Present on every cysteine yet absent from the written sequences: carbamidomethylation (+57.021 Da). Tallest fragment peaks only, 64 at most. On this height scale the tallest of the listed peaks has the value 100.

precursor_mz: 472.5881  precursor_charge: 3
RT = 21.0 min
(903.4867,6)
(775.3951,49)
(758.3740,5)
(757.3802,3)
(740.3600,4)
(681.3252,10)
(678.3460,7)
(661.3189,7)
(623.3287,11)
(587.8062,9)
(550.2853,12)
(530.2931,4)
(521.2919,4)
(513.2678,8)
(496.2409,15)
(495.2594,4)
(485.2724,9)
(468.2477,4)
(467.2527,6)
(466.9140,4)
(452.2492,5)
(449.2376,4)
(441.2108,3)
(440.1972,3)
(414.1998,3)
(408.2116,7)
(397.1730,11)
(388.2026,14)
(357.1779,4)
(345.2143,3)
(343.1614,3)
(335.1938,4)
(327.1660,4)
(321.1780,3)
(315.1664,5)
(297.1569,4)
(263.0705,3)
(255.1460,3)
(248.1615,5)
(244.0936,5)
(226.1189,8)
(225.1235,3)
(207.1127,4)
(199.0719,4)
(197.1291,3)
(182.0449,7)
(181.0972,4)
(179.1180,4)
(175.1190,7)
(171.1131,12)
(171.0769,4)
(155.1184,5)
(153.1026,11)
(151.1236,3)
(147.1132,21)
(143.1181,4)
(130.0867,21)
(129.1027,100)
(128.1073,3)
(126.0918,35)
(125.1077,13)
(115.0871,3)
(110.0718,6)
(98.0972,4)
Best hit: [Acetyl]-KADGVKPQTNSTK, probability 90%
Mods: acetylation on the N-terminus; Chemical formula: C59H102N18O22; Theoretical neutral mass: 1414.7416 Da; Intensity explained: 70%; Cleavages seen: 12 of 12; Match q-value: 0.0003; Protein's organism: Mus musculus; Neutral mass: 1414.742 Da
Fragment ions:
ion	m/z
y1	147.1132
y2	248.1615
y3	335.1938
y4	449.2376
y4^2	225.1235
y5	550.2853
y6	678.3460
y7	775.3951
y7^2	388.2026
y8	903.4867
y8^2	452.2492
y10^2	530.2931
y11^2	587.8062
y12^2	623.3287
b1	171.1131
b3	357.1779
b4	414.1998
b5	513.2678
y1-18	129.1027
y1-17	130.0867
y6-17	661.3189
y7-18	757.3802
y7-17	758.3740
y10-18^2	521.2919
b4-17	397.1730
b5-18	495.2594
b5-17	496.2409
a1	143.1181
a5	485.2724
prec-17^3	466.9140
internal PQ	226.1189
internal ADG	244.0936
internal PQT	327.1660
internal ADGV	343.1614
internal PQTN	441.2108
prec-17^3 isotope	467.2527

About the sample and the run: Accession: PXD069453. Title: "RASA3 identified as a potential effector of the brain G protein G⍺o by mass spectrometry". The sample under study is from Mus musculus. Recorded for this sample: material: whole brain lysate immunoprecipitate; treatment: anti-Gαo IP, GTPγS; dose: 100 µM nucleotide; extract: gel plug in-gel tryptic digest. Digestion: trypsin. MS2 spectra: HCD, acquired on Q Exactive Plus.